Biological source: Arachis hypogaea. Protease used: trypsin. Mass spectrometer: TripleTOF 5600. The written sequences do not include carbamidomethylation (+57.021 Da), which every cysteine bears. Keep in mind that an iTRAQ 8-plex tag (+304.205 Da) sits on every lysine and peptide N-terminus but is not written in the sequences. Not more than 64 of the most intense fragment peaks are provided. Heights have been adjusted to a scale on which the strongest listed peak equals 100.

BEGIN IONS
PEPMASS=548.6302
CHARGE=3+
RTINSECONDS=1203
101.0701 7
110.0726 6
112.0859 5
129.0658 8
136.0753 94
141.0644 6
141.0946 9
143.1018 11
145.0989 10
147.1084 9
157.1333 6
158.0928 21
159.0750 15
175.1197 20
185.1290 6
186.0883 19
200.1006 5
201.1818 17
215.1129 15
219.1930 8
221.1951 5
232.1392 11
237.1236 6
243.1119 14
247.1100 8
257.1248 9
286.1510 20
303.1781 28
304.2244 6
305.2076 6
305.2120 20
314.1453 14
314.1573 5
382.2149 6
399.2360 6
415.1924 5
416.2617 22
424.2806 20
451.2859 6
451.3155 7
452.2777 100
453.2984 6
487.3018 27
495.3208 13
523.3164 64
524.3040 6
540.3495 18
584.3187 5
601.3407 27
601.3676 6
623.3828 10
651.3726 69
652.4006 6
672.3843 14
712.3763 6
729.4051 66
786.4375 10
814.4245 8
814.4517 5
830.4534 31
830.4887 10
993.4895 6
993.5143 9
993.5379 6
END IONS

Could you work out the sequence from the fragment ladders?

The uncharged mass of the precursor at m/z 548.6302 (3+) is 1642.869 Da.

We read the y series from the C-terminus, starting from water plus a proton (19.018):
y1 175.1197: +156.1019 = R
y2 232.1392: +57.0195 = G
y3 303.1781: +71.0389 = A
y4 416.2617: +113.0836 = L/I
y5 487.3018: +71.0401 = A
y6 601.3407: +114.0389 = N
y7 672.3843: +71.0436 = A
y8 729.4051: +57.0208 = G
y9 830.4534: +101.0483 = T
y10 993.5143: +163.0609 = Y
Gap between the last y ion and the whole peptide (MH+): 650.36 = a gap, not read here

b series, N-terminal end first, starting from the mass of a proton (1.007):
b1 452.2777: +451.2704 = F with the terminal +304.21
b2 523.3164: +71.0387 = A
b3 651.3726: +128.0562 = Q
b4 814.4517: +163.0791 = Y

Match: FAQYTGANAIAGR, calculated mass 1642.873 Da. The mass differences alone cannot distinguish L from I.

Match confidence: confident
Peak assignments:
101.0701	Imm-Q
112.0859	Imm-R-NH3
129.0658	int GA
136.0753	Imm-Y
141.0644	int TG-H2O
157.1333	int AI-CO
158.0928	y1-NH3
159.0750	int TG
175.1197	y1
185.1290	int AI
186.0883	int AN
215.1129	y2-NH3
232.1392	y2
257.1248	int ANA
286.1510	y3-NH3
303.1781	y3
305.2120	cleaved tag
314.1453	int GANA
399.2360	y4-NH3
416.2617	y4
424.2806	a1
452.2777	b1
487.3018	y5
495.3208	a2
523.3164	b2
584.3187	y6-NH3
601.3407	y6
623.3828	a3
651.3726	b3
672.3843	y7
712.3763	y8-NH3
729.4051	y8
814.4517	b4
830.4534	y9
993.5143	y10